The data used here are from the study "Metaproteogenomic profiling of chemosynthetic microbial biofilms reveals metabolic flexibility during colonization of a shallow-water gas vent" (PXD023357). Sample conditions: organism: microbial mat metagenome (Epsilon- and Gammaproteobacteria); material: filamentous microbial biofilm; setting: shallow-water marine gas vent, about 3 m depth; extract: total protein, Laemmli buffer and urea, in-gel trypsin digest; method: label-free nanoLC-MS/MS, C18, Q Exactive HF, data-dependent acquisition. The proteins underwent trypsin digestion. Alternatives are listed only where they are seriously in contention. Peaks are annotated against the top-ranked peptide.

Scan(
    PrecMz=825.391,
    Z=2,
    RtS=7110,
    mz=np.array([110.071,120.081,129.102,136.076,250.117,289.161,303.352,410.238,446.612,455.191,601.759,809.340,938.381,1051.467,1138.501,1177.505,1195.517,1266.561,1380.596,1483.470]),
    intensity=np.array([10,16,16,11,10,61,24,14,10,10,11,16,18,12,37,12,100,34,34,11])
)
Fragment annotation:
* 289.161 = y2
* 809.340 = y6
* 938.381 = y7
* 1051.467 = y8
* 1138.501 = y9
* 1195.517 = y10
* 1266.561 = y11
* 1380.596 = y12
* 1177.505 = y10-H2O
* 120.081 = F immonium
Sequences that fit:
* IGVNAGSLEEEFDNR	very strong, 99%
Modifications: none
Chemical formula: C69H108N20O27
Calculated mass: 1648.7693 Da
Bond coverage: 8 of 14
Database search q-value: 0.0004
Measured neutral mass: 1648.767 Da
Order not fixed by the main ion series: I1-V3, E10-D13, N14-R15